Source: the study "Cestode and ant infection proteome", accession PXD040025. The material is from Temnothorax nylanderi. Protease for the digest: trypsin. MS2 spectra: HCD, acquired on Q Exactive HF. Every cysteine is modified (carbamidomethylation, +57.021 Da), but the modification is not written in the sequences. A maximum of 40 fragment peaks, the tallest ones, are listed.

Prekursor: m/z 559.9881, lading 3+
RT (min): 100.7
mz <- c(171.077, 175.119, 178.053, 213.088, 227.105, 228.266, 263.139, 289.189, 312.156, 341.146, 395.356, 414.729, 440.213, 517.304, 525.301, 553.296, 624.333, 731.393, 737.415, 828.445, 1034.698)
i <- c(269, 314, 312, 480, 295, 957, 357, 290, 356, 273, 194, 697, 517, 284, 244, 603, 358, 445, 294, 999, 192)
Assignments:
289.19,y3
517.30,y5
731.39,y7
828.45,y8
414.73,y8²⁺
553.30,b5
737.42,b7
525.30,a5
213.09,int PD
227.11,int PE
312.16,int PDV
341.15,int PEN
440.21,int PENV
624.33,int PENVIA
Leading candidate: IPENVIAIPDVVEAAK
Confidence: fairly confident, 90%
Formula: C76H128N18O24; Monoisotopic mass: 1676.9349 Da; Precursor mass error: +4.5 ppm; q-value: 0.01; Observed mass: 1676.942 Da